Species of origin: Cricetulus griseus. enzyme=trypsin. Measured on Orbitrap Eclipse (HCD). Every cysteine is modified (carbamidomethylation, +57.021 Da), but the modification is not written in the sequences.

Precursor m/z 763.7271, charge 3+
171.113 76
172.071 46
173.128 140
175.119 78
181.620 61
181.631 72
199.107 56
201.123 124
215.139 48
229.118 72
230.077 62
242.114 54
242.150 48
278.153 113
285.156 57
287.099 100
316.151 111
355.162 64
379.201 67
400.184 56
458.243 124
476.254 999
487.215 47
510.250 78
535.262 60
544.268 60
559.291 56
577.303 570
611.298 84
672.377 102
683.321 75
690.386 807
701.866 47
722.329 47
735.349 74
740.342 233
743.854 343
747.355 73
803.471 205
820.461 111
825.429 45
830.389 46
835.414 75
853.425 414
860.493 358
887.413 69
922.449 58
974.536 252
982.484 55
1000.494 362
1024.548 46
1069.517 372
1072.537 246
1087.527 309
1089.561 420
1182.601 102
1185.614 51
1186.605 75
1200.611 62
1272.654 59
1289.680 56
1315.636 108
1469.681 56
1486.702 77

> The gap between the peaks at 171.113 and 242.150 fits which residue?
The gap amounts to 71.037; the matching residue is alanine (A) at residue mass 71.037.

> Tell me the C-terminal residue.
Lysine (K)

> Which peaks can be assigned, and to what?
{"y2": 278.153, "y3": 379.201, "y4": 476.254, "y5": 577.303, "y6": 690.386, "y7": 803.471, "y8": 860.493, "y9": 974.536, "y10": 1089.561, "y12": 1289.680, "b2": 171.113, "b3": 242.150, "b5": 510.250, "b6": 611.298, "b7": 740.342, "b8": 853.425, "b9": 1000.494, "b10": 1087.527, "b10(2+)": 544.268, "b11": 1200.611, "b12": 1315.636, "b14": 1486.702, "b14(2+)": 743.854, "y4-H2O": 458.243, "y5-H2O": 559.291, "y6-H2O": 672.377, "y10-NH3": 1072.537, "y11-NH3": 1185.614, "y12-NH3": 1272.654, "b7-H2O": 722.329, "b8-H2O": 835.414, "b9-H2O": 982.484, "b10-H2O": 1069.517, "b10-H2O(2+)": 535.262, "b11-H2O": 1182.601, "b14-NH3": 1469.681, "a8": 825.429, "int(NG)": 172.071, "int(SI-CO)": 173.128, "int(TP)": 199.107, "int(SI)": 201.123, "int(LT)": 215.139, "int(ID)": 229.118, "int(DN)": 230.077, "int(NGL)": 285.156, "int(DNG)": 287.099, "int(SID)": 316.151, "int(IDNG)": 400.184}

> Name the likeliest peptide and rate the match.
GIAMHTELFSIDNGLLTPTMK
How sure: 0.99

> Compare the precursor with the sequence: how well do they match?
Theoretical m/z 763.7254; mass error +2.2 ppm.

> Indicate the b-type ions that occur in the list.
b2, b3, b5, b6, b7, b8, b9, b10, b11, b12 and b14.

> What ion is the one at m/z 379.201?
The ion at m/z 379.201 is y3, corresponding to the last 3 residues (TMK), charge 1+.